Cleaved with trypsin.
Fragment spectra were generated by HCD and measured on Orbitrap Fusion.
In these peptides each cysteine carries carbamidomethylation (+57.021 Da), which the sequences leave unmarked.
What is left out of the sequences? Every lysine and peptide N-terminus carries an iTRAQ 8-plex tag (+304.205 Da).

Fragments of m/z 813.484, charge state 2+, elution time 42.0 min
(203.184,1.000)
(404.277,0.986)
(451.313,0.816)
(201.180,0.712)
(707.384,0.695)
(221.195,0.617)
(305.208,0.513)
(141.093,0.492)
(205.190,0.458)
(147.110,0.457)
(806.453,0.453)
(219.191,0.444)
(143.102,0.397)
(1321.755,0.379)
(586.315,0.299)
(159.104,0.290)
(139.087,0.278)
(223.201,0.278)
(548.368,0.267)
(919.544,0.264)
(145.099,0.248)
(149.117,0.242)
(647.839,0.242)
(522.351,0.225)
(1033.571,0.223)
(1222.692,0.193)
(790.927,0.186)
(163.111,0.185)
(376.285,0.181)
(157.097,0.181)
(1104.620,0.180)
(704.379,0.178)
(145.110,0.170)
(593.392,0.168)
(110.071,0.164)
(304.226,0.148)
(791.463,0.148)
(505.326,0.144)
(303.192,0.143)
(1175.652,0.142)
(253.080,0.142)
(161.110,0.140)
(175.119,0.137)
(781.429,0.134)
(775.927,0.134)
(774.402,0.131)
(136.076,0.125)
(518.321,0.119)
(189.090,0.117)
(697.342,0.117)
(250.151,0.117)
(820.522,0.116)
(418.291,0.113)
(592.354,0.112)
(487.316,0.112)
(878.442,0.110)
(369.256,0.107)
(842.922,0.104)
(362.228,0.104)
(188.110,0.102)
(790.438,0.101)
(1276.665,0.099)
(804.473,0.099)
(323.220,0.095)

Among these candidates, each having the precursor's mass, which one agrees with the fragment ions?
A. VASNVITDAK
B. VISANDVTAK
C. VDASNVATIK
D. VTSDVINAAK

D, namely VTSDVINAAK.

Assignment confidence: very high
Ion assignments:
- 451.313: y1
- 522.351: y2
- 593.392: y3
- 820.522: y5
- 1222.692: y9
- 404.277: b1
- 505.326: b2
- 592.354: b3
- 707.384: b4
- 806.453: b5
- 919.544: b6
- 1033.571: b7
- 1104.620: b8
- 1175.652: b9
- 487.316: b2-H2O
- 376.285: a1
- 804.473: parent-H2O(2+)